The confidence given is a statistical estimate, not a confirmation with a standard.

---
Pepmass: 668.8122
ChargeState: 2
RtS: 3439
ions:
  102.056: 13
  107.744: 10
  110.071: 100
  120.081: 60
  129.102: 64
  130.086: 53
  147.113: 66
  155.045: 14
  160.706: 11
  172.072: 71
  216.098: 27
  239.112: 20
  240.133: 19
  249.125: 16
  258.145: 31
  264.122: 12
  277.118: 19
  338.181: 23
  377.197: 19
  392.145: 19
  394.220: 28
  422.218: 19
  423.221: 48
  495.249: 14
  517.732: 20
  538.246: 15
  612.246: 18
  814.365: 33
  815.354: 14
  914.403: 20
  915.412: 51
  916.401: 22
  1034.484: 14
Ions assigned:
m/z 147.113: y1 +K
m/z 423.221: y3 +FE
m/z 814.365: y6 +FED
m/z 915.412: y7 +T
m/z 172.072: b2 +GN
m/z 422.218: b4 +LH
m/z 914.403: b8
m/z 129.102: y1-H2O
m/z 130.086: y1-NH3
m/z 258.145: y2-H2O
m/z 517.732: y8-H2O²⁺
m/z 155.045: b2-NH3
m/z 394.220: a4
m/z 249.125: int(TF)
m/z 277.118: int(FE)
m/z 392.145: int(FED)
m/z 102.056: imm. E
m/z 110.071: imm. H
m/z 120.081: imm. F
Proposed sequence: GNLHTFEDFEK
ID confidence: 99%
Runners-up: none in contention
Modified residues: none
Formula: C60H85N15O20
Calculated mass: 1335.6095 Da
Bond coverage: 5 of 10
From protein: Oligoendopeptidase F, putative (SPD_1571, A0A0H2ZPT7)
Organism: Streptococcus pneumoniae
Observed mass: 1335.610 Da
Order taken from the database: G1-N2, L3-H4, F6-D8, F9-E10

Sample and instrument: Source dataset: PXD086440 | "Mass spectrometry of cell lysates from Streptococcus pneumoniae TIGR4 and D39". Organisms in this study: Streptococcus pneumoniae TIGR4 and Streptococcus pneumoniae D39. Experimental condition: strain: D39; genotype: wild type; material: cell lysate; extract: size-exclusion fractions 4-5, >10 kDa, SDS-PAGE band. Digested with trypsin. These spectra were measured on Q Exactive HF.